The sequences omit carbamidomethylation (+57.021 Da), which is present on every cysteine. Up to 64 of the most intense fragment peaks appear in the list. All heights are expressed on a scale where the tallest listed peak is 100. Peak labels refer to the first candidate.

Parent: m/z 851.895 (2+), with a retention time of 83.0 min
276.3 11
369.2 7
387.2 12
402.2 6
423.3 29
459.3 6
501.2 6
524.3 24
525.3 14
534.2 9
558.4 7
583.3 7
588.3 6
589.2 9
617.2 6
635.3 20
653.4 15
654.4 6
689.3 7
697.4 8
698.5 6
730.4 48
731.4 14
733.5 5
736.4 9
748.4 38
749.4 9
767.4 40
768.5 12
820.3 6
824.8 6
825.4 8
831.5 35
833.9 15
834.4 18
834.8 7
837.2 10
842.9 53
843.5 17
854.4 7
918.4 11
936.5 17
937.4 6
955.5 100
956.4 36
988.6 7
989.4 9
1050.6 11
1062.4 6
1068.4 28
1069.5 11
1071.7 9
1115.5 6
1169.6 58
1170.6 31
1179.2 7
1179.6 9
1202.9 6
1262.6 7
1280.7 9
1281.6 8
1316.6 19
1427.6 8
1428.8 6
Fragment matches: 276.3 y2, 369.2 b4-H2O, 387.2 b4, 423.3 y3, 524.3 y4, 534.2 b5, 617.2 b6-H2O, 635.3 b6, 653.4 y5, 654.4 y5 isotope, 730.4 b7-H2O, 731.4 b7-H2O isotope, 748.4 b7, 749.4 b7 isotope, 767.4 y6, 768.5 y6 isotope, 831.5 b8-H2O, 842.9 prec-H2O 2+, 854.4 y7, 918.4 b9-H2O, 936.5 b9, 955.5 y8, 956.4 y8 isotope, 1050.6 b10 or y9-H2O, 1068.4 y9, 1069.5 y9 isotope, 1169.6 y10, 1170.6 y10 isotope, 1179.6 b11, 1262.6 b12-H2O, 1280.7 b12, 1281.6 b12 isotope, 1316.6 y11, 1427.6 b13, 1428.8 b13 isotope
Peptide: GEEAFTLTSNETFTR - almost certain, 99%
PTMs: none
Calculated mass: 1701.7846 Da
Matched intensity: 76%
Bonds covered: 10 of 14
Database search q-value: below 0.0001
Protein's organism: Prymnesium parvum
Precursor neutral mass: 1701.775 Da
Order taken from the database: G1-A4, T14-R15

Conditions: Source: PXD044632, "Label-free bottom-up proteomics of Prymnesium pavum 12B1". In terms of species, the sample is from Prymnesium parvum. Experimental condition: strain: 12B1; material: lyophilized cell pellet; extract: tryptic peptides (urea/SDS lysate). Digestion was done with trypsin. Measured on Orbitrap Fusion (CID). Fragment tolerance: 0.5 m/z.